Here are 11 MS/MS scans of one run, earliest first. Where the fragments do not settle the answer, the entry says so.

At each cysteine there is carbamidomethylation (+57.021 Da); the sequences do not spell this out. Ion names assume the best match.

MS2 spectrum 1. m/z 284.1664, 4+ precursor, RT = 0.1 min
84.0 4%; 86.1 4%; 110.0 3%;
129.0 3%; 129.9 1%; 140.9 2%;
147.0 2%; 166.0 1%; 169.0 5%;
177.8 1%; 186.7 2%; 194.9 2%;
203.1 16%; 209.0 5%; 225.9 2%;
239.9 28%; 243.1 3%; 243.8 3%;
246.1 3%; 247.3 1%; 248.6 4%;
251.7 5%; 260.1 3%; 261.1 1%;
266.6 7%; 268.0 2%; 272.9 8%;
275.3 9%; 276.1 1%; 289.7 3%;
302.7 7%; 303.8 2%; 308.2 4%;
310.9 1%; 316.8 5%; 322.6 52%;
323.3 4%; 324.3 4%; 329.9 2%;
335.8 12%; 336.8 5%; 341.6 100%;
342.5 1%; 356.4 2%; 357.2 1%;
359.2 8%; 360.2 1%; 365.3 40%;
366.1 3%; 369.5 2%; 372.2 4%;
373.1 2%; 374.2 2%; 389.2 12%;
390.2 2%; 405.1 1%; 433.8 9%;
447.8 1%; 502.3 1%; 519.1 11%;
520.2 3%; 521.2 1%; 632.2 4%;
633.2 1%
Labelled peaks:
y6+: 632.2
b4+: 389.2
y1-H2O+: 129.0
immonium L/I: 86.1
immonium H: 110.0
b4+ isotope: 390.2
y6+ isotope: 633.2
Likeliest peptide: GHGHLTSLLAK
Probability correct: 90%
PTMs: none; Chemical formula: C50H84N16O14; Theoretical neutral mass: 1132.6353 Da; Protein match: Ubinuclein-1 (Ubn1, Q4G0F8); Precursor neutral mass: 1132.636 Da

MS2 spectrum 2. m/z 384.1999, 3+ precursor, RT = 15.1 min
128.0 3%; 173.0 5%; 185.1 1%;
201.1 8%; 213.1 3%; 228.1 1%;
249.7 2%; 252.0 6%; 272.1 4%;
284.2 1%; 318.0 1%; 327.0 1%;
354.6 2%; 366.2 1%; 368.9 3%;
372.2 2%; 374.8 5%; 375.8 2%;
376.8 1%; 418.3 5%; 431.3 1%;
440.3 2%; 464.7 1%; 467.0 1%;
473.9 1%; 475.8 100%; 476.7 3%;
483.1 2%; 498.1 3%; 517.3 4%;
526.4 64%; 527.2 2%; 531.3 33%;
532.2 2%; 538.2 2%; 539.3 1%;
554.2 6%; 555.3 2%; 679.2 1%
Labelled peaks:
y2+ +PR: 272.1
y6++: 374.8
y7++ +S: 418.3
y8++ +D: 475.8
y9++ +T: 526.4
b2+ +VT: 201.1
y9-H2O++: 517.3
a2+: 173.0
Likeliest peptide: VTDSLHPEPR
Probability correct: 99%
PTMs: none; Chemical formula: C49H79N15O17; Theoretical neutral mass: 1149.5778 Da; Protein match: Dickkopf-like protein 1 (Dkkl1, Q9QZL9); Precursor neutral mass: 1149.578 Da

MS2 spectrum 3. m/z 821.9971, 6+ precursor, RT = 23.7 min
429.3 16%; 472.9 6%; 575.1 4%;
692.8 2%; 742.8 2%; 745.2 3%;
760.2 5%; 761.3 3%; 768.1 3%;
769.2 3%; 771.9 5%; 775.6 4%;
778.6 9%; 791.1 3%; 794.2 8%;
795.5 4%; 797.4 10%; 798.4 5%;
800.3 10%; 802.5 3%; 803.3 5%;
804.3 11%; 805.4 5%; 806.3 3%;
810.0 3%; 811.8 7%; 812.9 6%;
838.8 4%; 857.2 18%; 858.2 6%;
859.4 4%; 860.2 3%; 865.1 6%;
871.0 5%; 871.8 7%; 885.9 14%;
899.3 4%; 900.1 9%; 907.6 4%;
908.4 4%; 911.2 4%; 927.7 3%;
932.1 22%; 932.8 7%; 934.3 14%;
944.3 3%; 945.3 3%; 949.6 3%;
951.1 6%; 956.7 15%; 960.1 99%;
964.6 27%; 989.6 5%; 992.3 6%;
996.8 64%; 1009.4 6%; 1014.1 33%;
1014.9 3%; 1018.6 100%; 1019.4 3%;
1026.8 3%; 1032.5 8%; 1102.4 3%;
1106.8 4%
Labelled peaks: no assignments
Likeliest peptide: unassigned
Precursor neutral mass: 4925.939 Da

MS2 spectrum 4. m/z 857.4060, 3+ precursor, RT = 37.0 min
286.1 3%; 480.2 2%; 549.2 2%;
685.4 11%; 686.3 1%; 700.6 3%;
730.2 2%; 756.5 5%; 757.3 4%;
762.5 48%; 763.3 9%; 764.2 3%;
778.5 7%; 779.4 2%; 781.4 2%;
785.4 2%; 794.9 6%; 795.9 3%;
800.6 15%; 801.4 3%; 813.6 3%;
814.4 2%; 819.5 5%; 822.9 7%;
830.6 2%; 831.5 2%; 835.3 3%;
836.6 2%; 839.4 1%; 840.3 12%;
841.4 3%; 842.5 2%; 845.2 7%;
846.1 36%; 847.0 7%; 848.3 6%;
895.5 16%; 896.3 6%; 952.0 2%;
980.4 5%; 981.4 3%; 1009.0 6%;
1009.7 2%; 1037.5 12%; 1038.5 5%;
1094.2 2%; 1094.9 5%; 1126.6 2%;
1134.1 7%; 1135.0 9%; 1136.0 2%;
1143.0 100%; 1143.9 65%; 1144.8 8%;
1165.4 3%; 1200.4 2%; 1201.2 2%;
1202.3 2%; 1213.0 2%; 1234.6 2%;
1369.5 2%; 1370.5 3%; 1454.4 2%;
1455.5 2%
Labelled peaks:
y11++: 685.4
y12++ +W: 778.5
y14++ +PH: 895.5
y17++ +GGL: 1009.0
y20++ +PNG: 1143.0
y20+++: 762.5
y21+++ +N: 800.6
y22+++ +G: 819.5
b3+ +NGN: 286.1
y20-H2O++: 1134.1
y20-NH3++: 1135.0
Likeliest peptide: NGNPNGGGLPHWPEYDQKEGYLK
Probability correct: 99%
PTMs: none; Chemical formula: C115H164N32O36; Theoretical neutral mass: 2569.1986 Da; Protein match: Carboxylesterase 1D (Ces1d, Q8VCT4); Precursor neutral mass: 2569.196 Da

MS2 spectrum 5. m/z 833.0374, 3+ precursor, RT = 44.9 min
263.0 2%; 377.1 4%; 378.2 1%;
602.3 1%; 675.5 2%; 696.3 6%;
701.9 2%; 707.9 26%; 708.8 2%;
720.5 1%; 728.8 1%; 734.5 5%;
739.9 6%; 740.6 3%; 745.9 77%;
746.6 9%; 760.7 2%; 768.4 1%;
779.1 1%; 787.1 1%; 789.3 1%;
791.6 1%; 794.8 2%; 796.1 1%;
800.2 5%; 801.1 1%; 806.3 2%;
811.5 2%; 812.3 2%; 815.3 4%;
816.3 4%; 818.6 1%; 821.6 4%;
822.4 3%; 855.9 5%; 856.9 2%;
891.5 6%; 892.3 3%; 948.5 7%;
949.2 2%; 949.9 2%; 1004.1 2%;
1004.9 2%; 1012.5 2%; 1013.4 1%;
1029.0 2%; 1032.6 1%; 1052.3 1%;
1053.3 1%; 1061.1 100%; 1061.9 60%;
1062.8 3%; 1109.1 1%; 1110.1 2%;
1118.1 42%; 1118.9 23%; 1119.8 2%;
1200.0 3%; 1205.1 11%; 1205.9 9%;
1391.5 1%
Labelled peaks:
y13++: 855.9
y14++ +A: 891.5
y15++ +N: 948.5
y17++ +PQ: 1061.1
y17+++: 707.9
y18++ +N: 1118.1
y18+++: 745.9
y19+++ +Y: 800.2
b2+ +VY: 263.0
b3+ +N: 377.1
b3+ isotope: 378.2
Likeliest peptide: VYNPQNAEDDM[Oxidation]IEMEEERLR
Probability correct: 70%
Competing matches: VYNPQNAEDDMIEM[Oxidation]EEERLR 25%
The doubt is over which residue is modified.
Protein match: Nucleobindin-2 (Nucb2, P81117); Precursor neutral mass: 2496.090 Da

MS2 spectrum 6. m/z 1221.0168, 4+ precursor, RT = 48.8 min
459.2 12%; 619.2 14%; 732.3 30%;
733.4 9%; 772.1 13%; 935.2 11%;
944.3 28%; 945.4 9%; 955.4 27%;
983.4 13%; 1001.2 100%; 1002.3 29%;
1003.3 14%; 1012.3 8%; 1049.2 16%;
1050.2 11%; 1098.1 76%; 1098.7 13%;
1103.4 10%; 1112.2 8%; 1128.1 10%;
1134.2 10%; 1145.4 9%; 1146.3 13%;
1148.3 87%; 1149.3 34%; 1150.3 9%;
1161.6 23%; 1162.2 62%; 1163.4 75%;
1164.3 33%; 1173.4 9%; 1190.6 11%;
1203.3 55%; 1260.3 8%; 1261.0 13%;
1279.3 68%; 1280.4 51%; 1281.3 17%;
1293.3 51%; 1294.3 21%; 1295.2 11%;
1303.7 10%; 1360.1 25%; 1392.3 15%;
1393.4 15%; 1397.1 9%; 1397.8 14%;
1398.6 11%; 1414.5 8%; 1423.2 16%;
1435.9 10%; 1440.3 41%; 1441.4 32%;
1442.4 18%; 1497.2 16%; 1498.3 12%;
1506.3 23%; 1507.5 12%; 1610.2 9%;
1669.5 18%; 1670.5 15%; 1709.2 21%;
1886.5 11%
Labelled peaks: no assignments
Likeliest peptide: not identified
Precursor neutral mass: 4880.038 Da

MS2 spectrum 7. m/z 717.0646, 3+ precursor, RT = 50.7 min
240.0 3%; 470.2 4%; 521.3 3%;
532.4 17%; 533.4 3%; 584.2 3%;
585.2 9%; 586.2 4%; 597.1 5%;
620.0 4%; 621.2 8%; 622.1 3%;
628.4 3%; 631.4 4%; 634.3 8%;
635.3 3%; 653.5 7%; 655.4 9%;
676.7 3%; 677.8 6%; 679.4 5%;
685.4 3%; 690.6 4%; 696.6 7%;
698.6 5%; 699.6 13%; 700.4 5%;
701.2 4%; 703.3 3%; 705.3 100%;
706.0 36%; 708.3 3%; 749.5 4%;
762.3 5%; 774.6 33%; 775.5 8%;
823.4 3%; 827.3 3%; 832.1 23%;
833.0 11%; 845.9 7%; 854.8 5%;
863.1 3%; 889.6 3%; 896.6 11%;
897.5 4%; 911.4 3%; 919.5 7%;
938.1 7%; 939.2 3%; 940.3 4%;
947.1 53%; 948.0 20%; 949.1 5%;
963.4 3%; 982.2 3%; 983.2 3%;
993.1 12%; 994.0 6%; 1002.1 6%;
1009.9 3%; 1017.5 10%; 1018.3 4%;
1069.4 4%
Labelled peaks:
y4+: 521.3
y5+ +L: 634.3
y9++: 532.4
y10++ +E: 597.1
y11++ +L: 653.5
y13++ +EL: 774.6
y14++ +D: 832.1
y15++ +E: 896.6
y16++ +T: 947.1
b7-NH3+: 827.3
b17-H2O++: 993.1
b5-NH3+ or b10-H2O++: 585.2
y5+ isotope: 635.3
Likeliest peptide: QKTEDELLETSLKLNLFK
Probability correct: 99%
PTMs: none; Chemical formula: C96H161N23O32; Theoretical neutral mass: 2148.1678 Da; Protein match: Carboxylesterase 1D (Ces1d, Q8VCT4); Precursor neutral mass: 2148.172 Da

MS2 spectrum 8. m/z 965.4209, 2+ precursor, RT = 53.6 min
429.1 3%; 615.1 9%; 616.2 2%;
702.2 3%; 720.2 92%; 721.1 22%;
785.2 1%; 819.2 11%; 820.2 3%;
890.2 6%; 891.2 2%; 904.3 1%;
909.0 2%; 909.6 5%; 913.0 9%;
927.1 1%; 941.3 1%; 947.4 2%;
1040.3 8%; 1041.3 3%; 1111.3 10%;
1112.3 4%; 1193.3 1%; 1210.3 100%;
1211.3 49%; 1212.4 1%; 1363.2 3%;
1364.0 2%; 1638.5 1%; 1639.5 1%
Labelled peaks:
y6+: 720.2
y7+ +V: 819.2
y8+ +A: 890.2
b8+: 1040.3
b9+ +A: 1111.3
b10+ +V: 1210.3
b14+: 1638.5
b15++ +W: 913.0
y6-H2O+: 702.2
y6+ isotope: 721.1
y7+ isotope: 820.2
y8+ isotope: 891.2
b8+ isotope: 1041.3
b9+ isotope: 1112.3
b10+ isotope: 1211.3
b14+ isotope: 1639.5
Likeliest peptide: KFDFCNDIAVPSDEWS
Probability correct: 90%
PTMs: only the fixed ones; Chemical formula: C86H120N20O29S; Theoretical neutral mass: 1928.8251 Da; Protein match: Prostate and testis expressed 7 (Pate7, E9Q4V7); Precursor neutral mass: 1928.827 Da

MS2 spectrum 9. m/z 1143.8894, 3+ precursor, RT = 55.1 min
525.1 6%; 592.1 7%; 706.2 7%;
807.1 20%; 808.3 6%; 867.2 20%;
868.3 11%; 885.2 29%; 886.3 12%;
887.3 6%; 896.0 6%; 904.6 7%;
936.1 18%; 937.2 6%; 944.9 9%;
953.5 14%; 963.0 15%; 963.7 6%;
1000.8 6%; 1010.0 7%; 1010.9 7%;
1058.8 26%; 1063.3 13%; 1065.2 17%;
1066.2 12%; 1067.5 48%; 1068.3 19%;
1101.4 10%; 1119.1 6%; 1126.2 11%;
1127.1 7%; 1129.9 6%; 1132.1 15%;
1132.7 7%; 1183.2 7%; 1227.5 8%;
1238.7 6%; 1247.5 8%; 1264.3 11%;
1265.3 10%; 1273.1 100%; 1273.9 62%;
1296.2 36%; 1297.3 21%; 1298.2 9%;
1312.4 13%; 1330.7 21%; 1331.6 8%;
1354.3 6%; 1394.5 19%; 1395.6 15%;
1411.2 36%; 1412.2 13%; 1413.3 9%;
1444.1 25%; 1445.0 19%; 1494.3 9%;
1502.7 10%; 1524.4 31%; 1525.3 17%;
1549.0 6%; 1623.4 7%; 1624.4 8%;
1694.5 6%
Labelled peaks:
y5+: 592.1
y7+ +TN: 807.1
y8+ +E: 936.1
y9+ +E: 1065.2
y11+ +CA: 1296.2
y12+ +D: 1411.2
y13+ +L: 1524.4
y14+ +V: 1623.4
y15+ +A: 1694.5
y22++: 1273.1
y23++ +D: 1330.7
y24++ +K: 1394.5
y25++ +V: 1444.1
y25+++: 963.0
y28+++ +AND: 1063.3
b8+: 885.2
b10+ +WR: 1227.5
b17++: 953.5
b18++ +L: 1010.0
b19++ +D: 1067.5
b21++ +CA: 1183.2
b22++ +E: 1247.5
b23++ +E: 1312.4
b5-H2O+: 525.1
b8-H2O+: 867.2
b18-H2O++: 1000.8
b17-NH3++ or b17-H2O++: 944.9
b19-NH3++ or b19-H2O++: 1058.8
y7+ isotope: 808.3
b8+ isotope: 886.3
y8+ isotope: 937.2
y9+ isotope: 1066.2
y11+ isotope: 1297.3
y12+ isotope: 1412.2
y13+ isotope: 1525.3
y14+ isotope: 1624.4
Likeliest peptide: ELANDVKDWRPALNLAVLDCAEETNSAVCR
Probability correct: 99%
PTMs: only the fixed ones; Chemical formula: C144H233N43O50S2; Theoretical neutral mass: 3428.6453 Da; Protein match: Sulfhydryl oxidase 1 (Qsox1, Q8BND5); Precursor neutral mass: 3428.646 Da

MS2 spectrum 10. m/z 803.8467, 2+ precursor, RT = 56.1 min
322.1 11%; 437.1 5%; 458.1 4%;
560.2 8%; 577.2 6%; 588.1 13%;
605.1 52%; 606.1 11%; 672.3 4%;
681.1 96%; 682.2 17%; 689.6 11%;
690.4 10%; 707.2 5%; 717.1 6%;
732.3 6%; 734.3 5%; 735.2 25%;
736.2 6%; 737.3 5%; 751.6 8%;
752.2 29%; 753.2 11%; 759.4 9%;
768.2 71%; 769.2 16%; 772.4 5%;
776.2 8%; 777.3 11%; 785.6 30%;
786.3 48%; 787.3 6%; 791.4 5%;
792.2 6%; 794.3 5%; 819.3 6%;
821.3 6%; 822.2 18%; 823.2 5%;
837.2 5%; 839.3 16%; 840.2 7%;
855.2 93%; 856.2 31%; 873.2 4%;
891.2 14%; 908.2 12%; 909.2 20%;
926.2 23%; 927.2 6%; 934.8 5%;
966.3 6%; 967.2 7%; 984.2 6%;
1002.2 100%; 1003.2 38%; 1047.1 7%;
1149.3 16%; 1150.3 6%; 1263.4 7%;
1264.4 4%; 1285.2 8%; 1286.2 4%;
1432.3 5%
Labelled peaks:
y2+ +FR: 322.1
y3+ +D: 437.1
y5+ +PM[Oxidation]: 681.1
y6+ +S: 768.2
y7+ +S: 855.2
y8+ +F: 1002.2
y9+ +F: 1149.3
y10+ +N: 1263.4
y11++ +D: 689.6
b4+: 458.1
b5+ +F: 605.1
b6+ +F: 752.2
b7+ +S: 839.3
b8+ +S: 926.2
b11+ +PM[Oxidation]D: 1285.2
b12+ +F: 1432.3
y7-H2O+: 837.2
b5-NH3+: 588.1
b6-H2O+: 734.3
b6-NH3+: 735.2
b7-H2O+: 821.3
b7-NH3+: 822.2
b8-H2O+: 908.2
b8-NH3+: 909.2
a5+: 577.2
b5+ isotope: 606.1
y5+ isotope: 682.2
b6-NH3+ isotope: 736.2
b6+ isotope: 753.2
y6+ isotope: 769.2
b7-NH3+ isotope: 823.2
b7+ isotope: 840.2
y7+ isotope: 856.2
b8+ isotope: 927.2
y8+ isotope: 1003.2
y9+ isotope: 1150.3
y10+ isotope: 1264.4
b11+ isotope: 1286.2
Likeliest peptide: DLDNFFSSPM[Oxidation]DFR
Probability correct: 99%
PTMs: oxidation on M10; Chemical formula: C71H99N17O24S; Theoretical neutral mass: 1605.6770 Da; Protein match: Dickkopf-like protein 1 (Dkkl1, Q9QZL9); Precursor neutral mass: 1605.679 Da

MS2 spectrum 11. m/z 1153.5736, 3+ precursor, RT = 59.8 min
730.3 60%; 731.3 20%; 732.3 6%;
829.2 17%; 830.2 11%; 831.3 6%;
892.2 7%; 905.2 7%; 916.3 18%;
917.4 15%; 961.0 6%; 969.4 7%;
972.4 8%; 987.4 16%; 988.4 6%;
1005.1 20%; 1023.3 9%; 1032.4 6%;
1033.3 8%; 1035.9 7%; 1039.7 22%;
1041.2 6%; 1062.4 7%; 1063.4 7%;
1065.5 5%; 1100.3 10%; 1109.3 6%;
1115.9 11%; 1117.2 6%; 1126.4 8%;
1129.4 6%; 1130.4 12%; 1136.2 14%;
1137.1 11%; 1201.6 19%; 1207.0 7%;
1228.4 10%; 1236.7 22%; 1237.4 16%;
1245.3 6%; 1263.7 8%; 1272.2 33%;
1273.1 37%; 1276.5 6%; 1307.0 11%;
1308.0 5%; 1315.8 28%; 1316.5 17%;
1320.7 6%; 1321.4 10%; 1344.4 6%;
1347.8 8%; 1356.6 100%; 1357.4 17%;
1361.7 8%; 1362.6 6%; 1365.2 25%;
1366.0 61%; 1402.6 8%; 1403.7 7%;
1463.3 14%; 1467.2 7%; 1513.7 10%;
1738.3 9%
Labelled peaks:
y7+: 730.3
y8+ +V: 829.2
y9+ +S: 916.3
y12+ +AAA: 1129.4
y23++: 1115.9
y29+++: 972.4
b11+: 1228.4
b12+ +Q: 1356.6
b21++: 1130.4
b25++: 1272.2
b26++ +S: 1315.8
b27++ +V: 1365.2
b19-H2O++: 1035.9
y10+ or b9+: 987.4
y25++ or b24++: 1236.7
y7+ isotope: 731.3
y8+ isotope: 830.2
Likeliest peptide: DMGLQELAEQLQTTKEESGAVAAAASVPAQSTAR
Probability correct: 90%
PTMs: none; Chemical formula: C143H240N42O55S; Theoretical neutral mass: 3457.6995 Da; Protein match: Apoptosis-associated speck-like protein containing a CARD (Pycard, Q9EPB4); Precursor neutral mass: 3457.699 Da

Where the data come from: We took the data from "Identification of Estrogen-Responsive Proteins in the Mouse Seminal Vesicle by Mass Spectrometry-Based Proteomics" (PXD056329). The sample derives from Mus musculus. Conditions of this sample: strain: CD-1; material: seminal vesicle; health: orchidectomized; treatment: vehicle (corn oil); time: 5 days daily injection, 24 h after last dose. The digesting enzyme was trypsin. Tandem mass spectra were obtained on LTQ Orbitrap Velos. Fragment masses are of low resolution, good to about 0.5 m/z.